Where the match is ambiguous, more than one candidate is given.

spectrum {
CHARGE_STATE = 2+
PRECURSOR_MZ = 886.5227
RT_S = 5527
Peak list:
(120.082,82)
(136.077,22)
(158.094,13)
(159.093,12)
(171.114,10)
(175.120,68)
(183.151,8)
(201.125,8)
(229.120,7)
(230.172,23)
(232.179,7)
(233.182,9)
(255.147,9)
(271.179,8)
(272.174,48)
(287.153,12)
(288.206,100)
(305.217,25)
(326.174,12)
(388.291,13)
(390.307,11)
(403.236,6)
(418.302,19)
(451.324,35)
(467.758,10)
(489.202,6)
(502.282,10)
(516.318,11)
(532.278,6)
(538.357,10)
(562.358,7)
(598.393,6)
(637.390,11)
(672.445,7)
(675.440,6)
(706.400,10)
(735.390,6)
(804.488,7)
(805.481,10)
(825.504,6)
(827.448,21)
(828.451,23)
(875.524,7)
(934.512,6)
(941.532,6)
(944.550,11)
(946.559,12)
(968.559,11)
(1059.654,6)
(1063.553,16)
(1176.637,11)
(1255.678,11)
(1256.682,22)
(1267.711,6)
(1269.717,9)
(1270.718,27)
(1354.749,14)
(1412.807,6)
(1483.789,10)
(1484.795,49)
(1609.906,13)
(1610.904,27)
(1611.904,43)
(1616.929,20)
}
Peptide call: [TMTpro]-LSGLEAALQALEPR
Estimated probability: 99%
Formula: C72[13C]7H135N19[15N]2O24; Calculated mass: 1771.0164 Da; Precursor error: +8.1 ppm; Cleavages seen: 10 of 13; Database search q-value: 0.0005; Protein's organism: Mus musculus
Ion assignments: y1-NH3 = 158.094 | y1 = 175.120 | y2-NH3 = 255.147 | y2 = 272.174 | cleaved tag = 305.217 | a1 = 390.307 | b1 = 418.302 | b3 = 562.358 | b4 = 675.440 | b5 = 804.488 | b6 = 875.524 | b7 = 946.559 | y9 = 968.559 | b8 = 1059.654 | y12 = 1267.711 | y13 = 1354.749

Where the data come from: Sample source (organism): Mus musculus. Recorded for this sample: run type: fraction series; material: neocortex; fraction: basic pH fraction 20. The proteins had been digested by trypsin. Instrument and fragmentation method: Orbitrap Exploris 480, HCD.